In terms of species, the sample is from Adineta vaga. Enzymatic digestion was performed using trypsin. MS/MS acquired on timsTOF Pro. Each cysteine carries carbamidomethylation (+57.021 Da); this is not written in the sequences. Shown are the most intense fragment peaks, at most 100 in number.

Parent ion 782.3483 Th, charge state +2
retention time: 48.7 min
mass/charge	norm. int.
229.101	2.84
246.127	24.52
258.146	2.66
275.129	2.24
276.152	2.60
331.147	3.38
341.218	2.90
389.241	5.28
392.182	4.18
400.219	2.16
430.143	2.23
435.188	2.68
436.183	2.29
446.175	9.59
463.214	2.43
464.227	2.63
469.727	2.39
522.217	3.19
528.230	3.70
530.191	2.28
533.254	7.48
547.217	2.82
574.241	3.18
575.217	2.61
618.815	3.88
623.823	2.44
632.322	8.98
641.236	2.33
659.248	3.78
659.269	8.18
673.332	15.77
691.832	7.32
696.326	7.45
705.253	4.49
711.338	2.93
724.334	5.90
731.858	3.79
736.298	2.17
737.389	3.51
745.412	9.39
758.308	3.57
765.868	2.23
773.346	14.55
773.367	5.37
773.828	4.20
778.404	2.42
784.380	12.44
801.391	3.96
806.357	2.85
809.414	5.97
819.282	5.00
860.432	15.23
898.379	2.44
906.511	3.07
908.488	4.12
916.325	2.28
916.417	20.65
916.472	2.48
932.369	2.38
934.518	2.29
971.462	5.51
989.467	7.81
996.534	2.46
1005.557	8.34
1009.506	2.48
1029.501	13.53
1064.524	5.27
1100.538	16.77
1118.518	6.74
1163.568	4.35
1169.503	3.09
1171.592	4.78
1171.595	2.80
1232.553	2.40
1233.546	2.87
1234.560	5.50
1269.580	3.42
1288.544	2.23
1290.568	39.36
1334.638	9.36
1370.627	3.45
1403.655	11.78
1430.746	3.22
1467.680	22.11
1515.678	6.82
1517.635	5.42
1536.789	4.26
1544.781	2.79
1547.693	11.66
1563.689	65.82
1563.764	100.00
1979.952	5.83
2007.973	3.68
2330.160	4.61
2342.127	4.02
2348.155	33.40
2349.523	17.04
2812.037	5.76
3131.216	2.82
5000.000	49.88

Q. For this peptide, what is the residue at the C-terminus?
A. Lysine, written K.

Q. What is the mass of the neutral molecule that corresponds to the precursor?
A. 1562.682 Da, calculated as (m/z − 1.00728) × 2.

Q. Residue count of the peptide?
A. Length: 13 residues.

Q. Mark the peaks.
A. 246.127: a2, 258.146: y2-H2O, 276.152: y2, 331.147: b3, 389.241: y3, 446.175: b4, 547.217: a5, 575.217: b5, 632.322: y5, 745.412: y6, 773.346: parent-H2O²⁺, 773.828: parent-NH3²⁺, 819.282: b7, 860.432: y7, 932.369: b8, 971.462: y8-H2O, 989.467: y8, 1118.518: y9, 1233.546: y10, 1288.544: b11, 1290.568: y11, 1403.655: y12, 1563.689: parent

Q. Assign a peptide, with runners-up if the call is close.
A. CIGDEEDLENLEK
Confidence: 0.99

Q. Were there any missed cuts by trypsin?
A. None.